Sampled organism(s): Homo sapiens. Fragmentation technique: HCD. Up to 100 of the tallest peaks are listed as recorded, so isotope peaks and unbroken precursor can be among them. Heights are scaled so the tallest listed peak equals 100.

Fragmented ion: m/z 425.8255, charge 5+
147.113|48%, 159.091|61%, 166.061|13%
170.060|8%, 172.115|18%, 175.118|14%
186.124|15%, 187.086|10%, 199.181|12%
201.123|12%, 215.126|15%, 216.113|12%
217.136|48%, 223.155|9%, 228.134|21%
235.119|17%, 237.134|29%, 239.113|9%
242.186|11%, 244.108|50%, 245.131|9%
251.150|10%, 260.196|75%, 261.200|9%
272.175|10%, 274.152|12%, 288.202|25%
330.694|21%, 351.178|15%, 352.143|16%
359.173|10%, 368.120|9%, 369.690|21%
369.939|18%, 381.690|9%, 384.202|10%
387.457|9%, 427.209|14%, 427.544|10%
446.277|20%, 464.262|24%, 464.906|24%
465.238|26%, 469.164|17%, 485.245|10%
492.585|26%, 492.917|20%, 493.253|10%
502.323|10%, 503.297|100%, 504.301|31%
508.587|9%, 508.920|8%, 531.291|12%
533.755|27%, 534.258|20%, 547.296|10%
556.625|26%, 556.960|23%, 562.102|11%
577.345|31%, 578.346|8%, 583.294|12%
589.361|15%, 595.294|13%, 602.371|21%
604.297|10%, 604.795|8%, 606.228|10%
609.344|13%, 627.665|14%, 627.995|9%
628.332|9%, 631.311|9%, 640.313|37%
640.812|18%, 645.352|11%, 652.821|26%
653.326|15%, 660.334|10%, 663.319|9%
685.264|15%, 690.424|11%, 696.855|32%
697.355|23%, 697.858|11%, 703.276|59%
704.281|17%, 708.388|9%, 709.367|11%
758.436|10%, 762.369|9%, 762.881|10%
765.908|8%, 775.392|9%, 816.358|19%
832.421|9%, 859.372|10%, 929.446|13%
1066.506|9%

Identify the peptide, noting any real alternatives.
MLNVHLLPHTHDDVGWLK
Estimated confidence: firm, 99%

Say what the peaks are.
y4+ (503.30) | y2+ (260.20) | W immonium (159.09) | int(PHTHDD) (703.28) | y1+ (147.11) | a2+ (217.14) | y4+ isotope (504.30) | y11++ (652.82) | y14+++ (556.63) | int(LNVH) (464.26) | y14+++ isotope (556.96) | y5+ (602.37) | y3+ (446.28) | int(PHTHDD) isotope (704.28) | int(THDD) (469.16) | int(NVH) (351.18) | y3-NH3++ (215.13) | y11++ isotope (653.33) | y16+++ (627.67) | b5+ (595.29) | y2-H2O+ (242.19) | y12++ (709.37) | b3+ (359.17) | y8++ (485.25) | b17+++ (660.33) | y10++ (604.30) | y2+ isotope (261.20) | b6+ (708.39) | int(HDD) (368.12) | y16+++ isotope (628.00) | b13++ (762.37) | y7+ (832.42) | y16+++ 2nd isotope (628.33) | b13+++ (508.59) | b2+ (245.13) | b13+++ isotope (508.92) | y10++ isotope (604.80) | y13++ (765.91)

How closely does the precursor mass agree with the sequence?
That is an error of -1.3 ppm, since the calculated m/z is 425.8260.